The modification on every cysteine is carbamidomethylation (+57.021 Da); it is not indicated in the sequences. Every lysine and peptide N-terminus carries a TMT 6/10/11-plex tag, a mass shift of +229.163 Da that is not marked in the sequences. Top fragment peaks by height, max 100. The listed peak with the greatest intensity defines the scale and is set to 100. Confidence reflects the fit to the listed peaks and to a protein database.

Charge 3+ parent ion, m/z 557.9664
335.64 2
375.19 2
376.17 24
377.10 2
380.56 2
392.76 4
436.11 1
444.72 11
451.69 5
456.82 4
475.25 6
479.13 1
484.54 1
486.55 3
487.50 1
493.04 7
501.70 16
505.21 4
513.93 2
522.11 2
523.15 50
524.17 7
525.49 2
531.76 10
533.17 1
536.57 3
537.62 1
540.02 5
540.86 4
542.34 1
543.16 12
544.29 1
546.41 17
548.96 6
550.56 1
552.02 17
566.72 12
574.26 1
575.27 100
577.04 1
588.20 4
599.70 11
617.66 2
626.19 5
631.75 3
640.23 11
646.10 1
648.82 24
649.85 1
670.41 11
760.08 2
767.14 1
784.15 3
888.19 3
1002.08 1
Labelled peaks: 376.17 = y1 +K, 523.15 = y2 +F, 670.41 = y3 +F, 335.64 = y3^2, 392.76 = y4^2 +N, 456.82 = y5^2 +Q, 513.93 = y6^2 +N, 888.19 = b6, 444.72 = b6^2, 501.70 = b7^2 +N, 575.27 = b8^2 +F, 648.82 = b9^2 +F, 566.72 = b8-H2O^2 or b8-NH3^2, 640.23 = b9-H2O^2 or b9-NH3^2, 552.02 = precursor-H2O^3, 377.10 = y1 isotope, 524.17 = y2 isotope
Shortlist:
1. TNNSNQNFFK (99%)
PTMs: only the fixed ones
Elemental formula: C68[13C]8H116N18[15N]2O22
Monoisotopic mass: 1670.8782 Da
Explained intensity: 69%
Protein match: General vesicular transport factor p115 (Uso1, Q9Z1Z0)
Organism: Mus musculus
Precursor neutral mass: 1670.877 Da
Order not fixed by the main ion series: T1-S4

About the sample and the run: The material is from Mus musculus. Proteolysis was carried out with trypsin. These are CID spectra. Fragment m/z values are accurate only to about 0.5.